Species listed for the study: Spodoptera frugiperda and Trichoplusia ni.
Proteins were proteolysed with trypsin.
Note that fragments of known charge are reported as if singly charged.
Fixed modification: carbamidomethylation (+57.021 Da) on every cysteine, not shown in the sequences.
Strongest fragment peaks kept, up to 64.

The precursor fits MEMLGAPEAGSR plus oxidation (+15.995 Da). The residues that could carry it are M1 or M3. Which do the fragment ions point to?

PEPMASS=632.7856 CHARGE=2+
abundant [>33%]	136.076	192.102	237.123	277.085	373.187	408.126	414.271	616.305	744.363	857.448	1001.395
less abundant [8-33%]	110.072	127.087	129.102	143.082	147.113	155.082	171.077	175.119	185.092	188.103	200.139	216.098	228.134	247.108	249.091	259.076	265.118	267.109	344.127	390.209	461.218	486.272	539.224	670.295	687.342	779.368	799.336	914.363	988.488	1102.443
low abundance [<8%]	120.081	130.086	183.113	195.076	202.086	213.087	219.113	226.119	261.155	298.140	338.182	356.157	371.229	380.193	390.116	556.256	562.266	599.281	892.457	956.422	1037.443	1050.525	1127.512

b2 at 277.085 and y10 at 988.488 will fit M1 but will not fit M3. Result: site M1, M(ox)EMLGAPEAGSR.

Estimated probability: 0.99
Fragment matches: 744.363 (y8); 373.187 (y4-NH3); 408.126 (b3); 616.305 (y6); 857.448 (y9); 277.085 (b2); 988.488 (y10); 175.119 (y1); 344.127 (b3-CH4SO); 390.209 (y4); 249.091 (a2); 216.098 (AGS internal); 259.076 (b2-H2O); 687.342 (y7); 226.119 (GAP internal); 213.087 (b2-CH4SO); 390.116 (b3-H2O); 298.140 (APE internal); 599.281 (y6-NH3)